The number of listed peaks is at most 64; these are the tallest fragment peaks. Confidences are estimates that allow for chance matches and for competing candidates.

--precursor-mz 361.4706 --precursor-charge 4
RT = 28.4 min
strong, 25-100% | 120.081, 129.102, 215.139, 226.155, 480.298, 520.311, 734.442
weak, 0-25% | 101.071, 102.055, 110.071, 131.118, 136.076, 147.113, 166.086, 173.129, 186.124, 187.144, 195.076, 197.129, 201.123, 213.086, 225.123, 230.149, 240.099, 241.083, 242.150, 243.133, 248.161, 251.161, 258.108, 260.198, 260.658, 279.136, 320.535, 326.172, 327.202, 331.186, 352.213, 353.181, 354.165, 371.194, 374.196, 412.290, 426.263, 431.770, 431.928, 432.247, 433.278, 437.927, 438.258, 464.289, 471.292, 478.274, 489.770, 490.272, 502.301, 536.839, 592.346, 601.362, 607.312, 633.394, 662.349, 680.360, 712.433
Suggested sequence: IQELPKTISGKTK
Certainty: 0.99
Competing matches: none found
Modified residues: none | Monoisotopic mass: 1441.8504 Da | Precursor error: +2.0 ppm | Bond coverage: 10 of 12 | Observed mass: 1441.853 Da | Order not fixed by the main ion series: I1-Q2, G10-K11
Labelled peaks: 129.102 = y1-H2O, 520.311 = y5, 480.298 = y9^2, 226.155 = internal PK, 734.442 = y7, 215.139 = internal TI, 433.278 = y4, 633.394 = y6, 471.292 = y9-H2O^2, 248.161 = y2, 536.839 = y10^2, 187.144 = internal TI-CO, 147.113 = y1, 371.194 = b3, 242.150 = b2, 260.658 = y5^2, 197.129 = internal TI-H2O, 173.129 = internal IS-CO, 243.133 = internal EL, 431.770 = y8^2, 258.108 = internal QE, 601.362 = y11^2, 230.149 = y2-H2O, 353.181 = b3-H2O, 320.535 = y9^3, 354.165 = b3-NH3, 327.202 = internal PKT, 186.124 = internal GK, 201.123 = internal IS, 102.055 = immonium E, 101.071 = immonium Q, 502.301 = y5-H2O, 240.099 = internal QE-H2O, 225.123 = b2-NH3

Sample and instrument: The sample was taken from Homo sapiens. Tandem mass spectra were obtained by HCD.